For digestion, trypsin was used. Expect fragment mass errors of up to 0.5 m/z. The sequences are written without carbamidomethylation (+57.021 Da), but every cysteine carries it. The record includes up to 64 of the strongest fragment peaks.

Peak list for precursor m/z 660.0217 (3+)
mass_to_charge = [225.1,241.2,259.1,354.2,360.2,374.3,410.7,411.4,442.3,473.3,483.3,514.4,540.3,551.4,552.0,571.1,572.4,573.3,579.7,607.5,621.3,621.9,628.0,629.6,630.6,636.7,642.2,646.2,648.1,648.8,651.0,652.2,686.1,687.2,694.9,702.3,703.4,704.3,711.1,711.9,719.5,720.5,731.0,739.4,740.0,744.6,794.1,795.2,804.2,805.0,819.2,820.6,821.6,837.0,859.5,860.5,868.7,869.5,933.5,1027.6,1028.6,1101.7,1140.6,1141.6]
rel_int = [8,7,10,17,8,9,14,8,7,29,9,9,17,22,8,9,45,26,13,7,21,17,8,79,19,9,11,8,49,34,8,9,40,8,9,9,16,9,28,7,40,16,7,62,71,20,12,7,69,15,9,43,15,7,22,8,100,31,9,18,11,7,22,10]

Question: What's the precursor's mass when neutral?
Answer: By the relation M = (m/z − 1.00728) × 3, M is 1977.043 Da.

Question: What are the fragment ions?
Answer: y3 +VQK (374.3), y4 +V (473.3), y5 +V (572.4), y6 +F (719.5), y7 +T (820.6), y8 +I (933.5), y10 +PA (1101.7), y10++ (551.4), y11++ +R (629.6), y12++ +Y (711.1), y13++ +G (739.4), y14++ +E (804.2), y15++ +E (868.7), b2-H2O (225.1), b3-H2O (354.2), b5-H2O (540.3), b9-H2O++ (514.4), b10-H2O (1140.6), b12-H2O++ (694.9), b13-H2O++ (744.6), b14-H2O++ (794.1), b10++ or y15+++ (579.7), y15-H2O++ or b7-H2O (859.5), y6 iso1 (720.5), y7 iso1 (821.6), b10-H2O iso1 (1141.6)

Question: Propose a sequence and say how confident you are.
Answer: ELEEGYRPAITFVVVQK
How sure: very strong
Could also be: n/a

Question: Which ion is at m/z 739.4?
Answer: Identity of m/z 739.4: y13++ - the last 13 residues (GYRPAITFVVVQK), charge 2+.

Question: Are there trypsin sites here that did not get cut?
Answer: Missed sites: 0.